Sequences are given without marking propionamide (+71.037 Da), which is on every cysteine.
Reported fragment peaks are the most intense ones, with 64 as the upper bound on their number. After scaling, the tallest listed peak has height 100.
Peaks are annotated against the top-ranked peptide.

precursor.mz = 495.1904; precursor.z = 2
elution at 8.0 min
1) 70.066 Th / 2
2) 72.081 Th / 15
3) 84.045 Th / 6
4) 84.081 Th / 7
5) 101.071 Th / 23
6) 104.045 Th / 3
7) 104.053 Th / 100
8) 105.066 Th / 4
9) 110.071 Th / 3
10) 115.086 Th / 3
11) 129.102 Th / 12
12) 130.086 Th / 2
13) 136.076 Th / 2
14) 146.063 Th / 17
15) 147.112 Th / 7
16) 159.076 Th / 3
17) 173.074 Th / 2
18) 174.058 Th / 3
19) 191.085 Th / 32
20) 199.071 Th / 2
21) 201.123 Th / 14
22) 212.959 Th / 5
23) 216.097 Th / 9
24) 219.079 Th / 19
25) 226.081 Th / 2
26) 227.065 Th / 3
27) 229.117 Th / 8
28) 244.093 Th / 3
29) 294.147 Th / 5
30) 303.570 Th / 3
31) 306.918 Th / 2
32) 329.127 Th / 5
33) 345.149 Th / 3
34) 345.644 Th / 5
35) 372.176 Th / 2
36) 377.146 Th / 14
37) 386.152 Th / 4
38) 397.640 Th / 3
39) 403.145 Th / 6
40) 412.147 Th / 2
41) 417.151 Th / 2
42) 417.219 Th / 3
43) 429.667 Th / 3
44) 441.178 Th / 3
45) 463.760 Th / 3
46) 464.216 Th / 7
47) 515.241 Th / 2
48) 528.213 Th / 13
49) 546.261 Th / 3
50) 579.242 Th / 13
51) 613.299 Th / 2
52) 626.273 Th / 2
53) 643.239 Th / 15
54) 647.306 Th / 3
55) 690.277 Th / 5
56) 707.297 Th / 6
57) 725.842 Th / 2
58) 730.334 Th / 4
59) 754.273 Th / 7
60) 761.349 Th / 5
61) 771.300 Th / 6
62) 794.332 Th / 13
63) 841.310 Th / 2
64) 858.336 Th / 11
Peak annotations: 147.112 is y1; 294.147 is y2; 441.178 is y3; 528.213 is y4; 643.239 is y5; 771.300 is y6; 386.152 is y6 2+; 858.336 is y7; 429.667 is y7 2+; 219.079 is b2; 129.102 is y1-H2O; 130.086 is y1-NH3; 464.216 is y4-CH4SO; 579.242 is y5-CH4SO; 707.297 is y6-CH4SO; 754.273 is y6-NH3; 377.146 is y6-H2O 2+; 794.332 is y7-CH4SO; 841.310 is y7-NH3; 329.127 is b3-H2O; 191.085 is a2; 216.097 is SQ internal; 244.093 is QD internal; 84.045 is immonium Q-NH3; 84.081 is immonium K-NH3; 101.071 is immonium Q; 104.053 is immonium M
ID: MSQDSM(+15.99)M(+15.99)K
Confidence: very strong, 99%
Mods: oxidation on M6 and oxidation on M7 | Molecular formula: C36H64N10O16S3 | Bonds covered: 7 of 7 | Protein: DAB adaptor protein 2 (DAB2, F1N371) | Order not shown by the fragments: none

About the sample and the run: Species sampled: Bos taurus. Experimental condition: strain: German Holstein; material: kidney cortex and medulla; medium: total mixed ration, 15% crude protein. The enzyme used for digestion was trypsin. Spectra from Q Exactive HF.